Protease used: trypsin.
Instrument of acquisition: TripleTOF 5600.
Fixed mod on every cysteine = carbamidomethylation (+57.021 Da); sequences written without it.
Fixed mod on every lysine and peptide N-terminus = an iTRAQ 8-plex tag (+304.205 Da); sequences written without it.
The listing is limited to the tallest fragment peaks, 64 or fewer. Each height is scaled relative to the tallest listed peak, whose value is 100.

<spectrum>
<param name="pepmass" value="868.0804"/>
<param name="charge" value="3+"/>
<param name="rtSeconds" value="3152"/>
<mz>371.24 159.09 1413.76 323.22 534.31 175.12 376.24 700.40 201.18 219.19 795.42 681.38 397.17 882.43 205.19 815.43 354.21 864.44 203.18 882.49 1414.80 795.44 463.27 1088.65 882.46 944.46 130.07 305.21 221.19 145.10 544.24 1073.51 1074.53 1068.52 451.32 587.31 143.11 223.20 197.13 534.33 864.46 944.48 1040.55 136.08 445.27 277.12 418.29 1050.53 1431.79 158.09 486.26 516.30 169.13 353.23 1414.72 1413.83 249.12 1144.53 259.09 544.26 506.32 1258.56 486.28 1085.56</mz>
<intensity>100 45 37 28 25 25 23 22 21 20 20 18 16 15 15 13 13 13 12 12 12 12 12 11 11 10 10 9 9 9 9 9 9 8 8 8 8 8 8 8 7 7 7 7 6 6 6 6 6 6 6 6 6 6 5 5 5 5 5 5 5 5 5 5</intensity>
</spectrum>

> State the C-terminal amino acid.
Arginine, R.

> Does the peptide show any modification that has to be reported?
None.

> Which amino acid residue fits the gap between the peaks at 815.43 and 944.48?
The two peaks differ by 129.05; this matches glutamate (E), residue mass 129.04.

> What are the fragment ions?
175.12 = y1 +R, 371.24 = y3 +PV, 486.26 = y4 +D, 587.31 = y5 +T, 700.40 = y6 +L, 815.43 = y7 +D, 944.48 = y8 +E, 1073.51 = y9 +E, 1144.53 = y10 +A, 376.24 = b1 +A, 463.27 = b2 +S, 681.38 = b4 +AF, 795.44 = b5 +N, 882.46 = b6 +S, 1068.52 = b7 +W, 158.09 = y1-NH3, 353.23 = y3-H2O, 354.21 = y3-NH3, 445.27 = b2-H2O, 516.30 = b3-H2O, 864.46 = b6-H2O, 1050.53 = b7-H2O, 506.32 = a3, 1040.55 = a7, 169.13 = int(PV-CO), 197.13 = int(PV), 259.09 = int(EE), 159.09 = imm. W, 305.21 = cleaved tag

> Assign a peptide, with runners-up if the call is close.
ASAFNSWFENAEEDLTDPVR
Confidence: firm

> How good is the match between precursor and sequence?
The deviation from the calculated m/z of 868.0836 is -3.7 ppm.

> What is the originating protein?
Spectrin alpha, non-erythrocytic 1 (SPTAN1, A0ABI8AFI9), residues 2105 to 2124.